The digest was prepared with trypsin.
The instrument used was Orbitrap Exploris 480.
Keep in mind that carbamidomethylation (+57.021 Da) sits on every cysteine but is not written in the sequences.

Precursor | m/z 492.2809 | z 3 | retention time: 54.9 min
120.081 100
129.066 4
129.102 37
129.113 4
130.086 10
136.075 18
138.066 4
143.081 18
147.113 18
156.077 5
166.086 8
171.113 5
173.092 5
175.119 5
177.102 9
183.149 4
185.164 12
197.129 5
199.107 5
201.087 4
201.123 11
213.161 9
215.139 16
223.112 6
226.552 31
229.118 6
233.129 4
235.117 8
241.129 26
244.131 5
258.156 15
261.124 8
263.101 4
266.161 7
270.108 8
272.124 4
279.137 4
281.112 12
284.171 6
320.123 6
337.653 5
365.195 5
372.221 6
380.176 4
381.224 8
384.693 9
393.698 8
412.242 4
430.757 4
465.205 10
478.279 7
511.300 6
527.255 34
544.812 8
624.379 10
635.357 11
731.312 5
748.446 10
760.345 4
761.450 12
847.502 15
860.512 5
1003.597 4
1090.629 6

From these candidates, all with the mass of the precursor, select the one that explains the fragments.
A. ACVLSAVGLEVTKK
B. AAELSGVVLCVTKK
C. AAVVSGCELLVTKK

AAELSGVVLCVTKK, candidate B.

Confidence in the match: 99%
Fragment annotation: 129.102 -> y1-H2O+, 143.081 -> b2+, 147.113 -> y1+, 847.502 -> y7+, 635.357 -> y5+, 130.086 -> y1-NH3+, 1090.629 -> y10+, 244.131 -> a3+, 1003.597 -> y9+, 272.124 -> b3+